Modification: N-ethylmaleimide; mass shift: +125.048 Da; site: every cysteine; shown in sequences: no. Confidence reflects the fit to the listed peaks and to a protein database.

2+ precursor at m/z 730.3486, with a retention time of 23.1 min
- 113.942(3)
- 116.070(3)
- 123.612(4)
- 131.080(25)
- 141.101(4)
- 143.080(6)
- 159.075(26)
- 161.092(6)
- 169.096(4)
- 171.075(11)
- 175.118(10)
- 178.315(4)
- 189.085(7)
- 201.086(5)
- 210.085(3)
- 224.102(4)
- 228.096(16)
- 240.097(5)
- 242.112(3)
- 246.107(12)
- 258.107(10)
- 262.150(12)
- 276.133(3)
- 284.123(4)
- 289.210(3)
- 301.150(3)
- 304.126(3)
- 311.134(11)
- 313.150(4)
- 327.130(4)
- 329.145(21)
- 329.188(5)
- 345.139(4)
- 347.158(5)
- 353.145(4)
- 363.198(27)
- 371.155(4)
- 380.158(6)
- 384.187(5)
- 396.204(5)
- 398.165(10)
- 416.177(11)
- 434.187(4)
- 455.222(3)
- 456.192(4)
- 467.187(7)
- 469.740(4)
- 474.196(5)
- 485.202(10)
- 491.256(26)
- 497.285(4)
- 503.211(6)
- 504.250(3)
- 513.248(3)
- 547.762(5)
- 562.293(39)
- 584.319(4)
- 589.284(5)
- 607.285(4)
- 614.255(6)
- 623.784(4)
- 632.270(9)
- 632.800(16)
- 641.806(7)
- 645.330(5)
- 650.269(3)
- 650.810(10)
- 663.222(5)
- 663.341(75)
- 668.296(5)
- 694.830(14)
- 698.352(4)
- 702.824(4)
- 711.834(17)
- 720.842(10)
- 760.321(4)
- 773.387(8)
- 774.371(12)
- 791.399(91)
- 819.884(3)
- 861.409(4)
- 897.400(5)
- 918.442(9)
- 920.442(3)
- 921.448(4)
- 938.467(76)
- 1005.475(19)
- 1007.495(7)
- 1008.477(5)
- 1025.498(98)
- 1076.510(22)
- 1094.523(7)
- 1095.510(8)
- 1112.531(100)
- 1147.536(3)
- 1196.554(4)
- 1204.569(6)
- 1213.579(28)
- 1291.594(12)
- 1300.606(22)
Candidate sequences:
#1 APSGAASGYNSPAPGR - probable, 90%
Precursor error: -1.7 ppm
Neutral mass: 1458.683 Da
Order not fixed by the main ion series: P12-A13, P14-G15
Assignments:
y1 175.118
y3 329.188
y5 497.285
y6 584.319
y7 698.352
y8 861.409
y9 918.442
y10 1005.475
y11 1076.510
y12 1147.536
y13 1204.569
y14 1291.594
y15²⁺ 694.830
b2 169.096
b4 313.150
b5 384.187
b6 455.222
a2 141.101

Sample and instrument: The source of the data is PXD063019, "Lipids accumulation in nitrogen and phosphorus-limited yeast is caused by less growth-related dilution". Species in the dataset: Yarrowia lipolytica and Rhodotorula toruloides. Recorded for this sample: strain: IFO0880; material: cells; method: label-free data-dependent acquisition, Orbitrap Fusion Lumos. Proteolysis was carried out with trypsin. The fragmentation method was HCD.